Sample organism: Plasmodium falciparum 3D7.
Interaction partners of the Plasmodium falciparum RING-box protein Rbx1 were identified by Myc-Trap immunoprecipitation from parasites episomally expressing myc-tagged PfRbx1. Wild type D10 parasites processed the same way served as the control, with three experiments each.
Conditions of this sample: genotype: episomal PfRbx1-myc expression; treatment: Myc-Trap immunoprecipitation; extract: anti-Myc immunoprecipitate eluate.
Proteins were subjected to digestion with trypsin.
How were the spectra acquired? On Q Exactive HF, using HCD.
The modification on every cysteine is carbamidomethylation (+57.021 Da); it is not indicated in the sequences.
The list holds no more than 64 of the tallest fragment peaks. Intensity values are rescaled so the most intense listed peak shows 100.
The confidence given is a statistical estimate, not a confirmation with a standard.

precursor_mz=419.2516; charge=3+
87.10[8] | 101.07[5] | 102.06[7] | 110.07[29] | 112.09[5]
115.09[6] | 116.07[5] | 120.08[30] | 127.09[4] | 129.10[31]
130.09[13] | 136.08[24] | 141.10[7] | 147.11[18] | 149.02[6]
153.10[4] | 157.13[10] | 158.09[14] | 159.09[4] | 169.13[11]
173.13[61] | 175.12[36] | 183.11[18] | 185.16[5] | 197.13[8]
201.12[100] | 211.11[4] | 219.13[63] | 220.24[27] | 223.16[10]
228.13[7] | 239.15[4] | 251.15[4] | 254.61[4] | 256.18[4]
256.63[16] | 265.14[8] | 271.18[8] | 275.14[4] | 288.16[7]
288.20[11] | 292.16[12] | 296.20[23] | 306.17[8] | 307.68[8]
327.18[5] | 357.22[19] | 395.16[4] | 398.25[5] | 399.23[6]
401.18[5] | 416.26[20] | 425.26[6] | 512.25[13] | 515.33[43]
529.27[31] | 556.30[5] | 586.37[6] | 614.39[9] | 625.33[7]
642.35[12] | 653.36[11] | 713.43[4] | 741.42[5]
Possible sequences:
* KREDLVVQIR - 0.90
Chemical formula: C54H98N18O16 | Mass error: -6.2 ppm | Share of listed intensity explained: 28% | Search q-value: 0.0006 | Protein's organism: Plasmodium falciparum | Measured neutral mass: 1254.733 Da
Assigned peaks: y4+ = 515.33; y1+ = 175.12; b4+ = 529.27; y3+ = 416.26; b4-NH3++ = 256.63; y1-NH3+ = 158.09; b4-NH3+ = 512.25; b5+ = 642.35; y2+ = 288.20; y2-NH3+ = 271.18; b4++ = 265.14; b5-NH3+ = 625.33; immonium E = 102.06; y3-NH3+ = 399.23; immonium Q = 101.07; y3-H2O+ = 398.25; b6+ = 741.42; immonium R-NH3 = 112.09; a6+ = 713.43